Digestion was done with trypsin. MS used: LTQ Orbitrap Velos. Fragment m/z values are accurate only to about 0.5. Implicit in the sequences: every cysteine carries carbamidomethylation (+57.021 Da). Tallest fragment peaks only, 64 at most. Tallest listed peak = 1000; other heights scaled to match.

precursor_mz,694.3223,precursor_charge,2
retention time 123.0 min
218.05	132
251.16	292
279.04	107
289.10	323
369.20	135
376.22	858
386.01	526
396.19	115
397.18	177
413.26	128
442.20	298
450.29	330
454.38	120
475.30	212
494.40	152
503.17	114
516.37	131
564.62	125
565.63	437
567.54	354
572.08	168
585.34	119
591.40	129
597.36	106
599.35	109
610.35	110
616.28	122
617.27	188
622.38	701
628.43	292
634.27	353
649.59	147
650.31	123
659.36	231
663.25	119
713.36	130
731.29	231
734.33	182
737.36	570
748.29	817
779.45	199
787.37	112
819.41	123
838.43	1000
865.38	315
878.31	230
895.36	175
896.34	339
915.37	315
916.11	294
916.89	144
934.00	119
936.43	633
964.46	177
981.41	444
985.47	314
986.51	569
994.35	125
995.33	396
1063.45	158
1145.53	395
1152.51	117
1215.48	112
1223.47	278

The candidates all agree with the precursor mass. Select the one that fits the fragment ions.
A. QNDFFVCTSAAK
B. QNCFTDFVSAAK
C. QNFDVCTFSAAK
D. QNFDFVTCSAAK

B

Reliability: 99%
Explained peaks: [(218.05, "y2+"), (289.10, "y3+"), (376.22, "y4+"), (475.30, "y5+"), (622.38, "y6+"), (737.36, "y7+"), (369.20, "y7++"), (838.43, "y8+"), (985.47, "y9+"), (1145.53, "y10+"), (634.27, "b5-NH3+"), (748.29, "b6-H2O+"), (895.36, "b7-H2O+"), (896.34, "b7-NH3+"), (994.35, "b8-H2O+"), (1152.51, "b10-H2O+"), (1223.47, "b11-H2O+")]